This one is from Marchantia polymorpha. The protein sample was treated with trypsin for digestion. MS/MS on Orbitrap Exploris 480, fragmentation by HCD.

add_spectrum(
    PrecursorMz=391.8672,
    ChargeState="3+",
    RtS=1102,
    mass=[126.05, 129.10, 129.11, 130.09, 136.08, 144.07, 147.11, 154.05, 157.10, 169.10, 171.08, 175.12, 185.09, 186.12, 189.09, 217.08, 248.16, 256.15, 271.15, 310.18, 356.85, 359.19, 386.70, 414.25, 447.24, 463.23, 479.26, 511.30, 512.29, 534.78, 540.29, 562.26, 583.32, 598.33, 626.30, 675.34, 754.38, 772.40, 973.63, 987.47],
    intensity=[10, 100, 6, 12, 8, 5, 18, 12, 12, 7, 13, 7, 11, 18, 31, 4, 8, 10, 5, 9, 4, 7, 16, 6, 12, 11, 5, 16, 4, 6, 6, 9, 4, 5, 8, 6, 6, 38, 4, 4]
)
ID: SEGKPLDHYK
Estimated confidence: 99%
Elemental formula: C52H80N14O17
Mass error: -2.4 ppm
Residues the ladder does not order: S1-E2, G3-K4
Fragment ions: 129.10 -> y1-H2O; 130.09 -> y1-NH3; 136.08 -> immonium Y; 147.11 -> y1; 189.09 -> a2; 217.08 -> b2; 310.18 -> y2; 386.70 -> y6^2; 447.24 -> y3; 463.23 -> int. PLDH; 479.26 -> y8^2; 534.78 -> y9-H2O^2; 562.26 -> y4; 626.30 -> int. PLDHY; 675.34 -> y5; 754.38 -> y6-H2O; 772.40 -> y6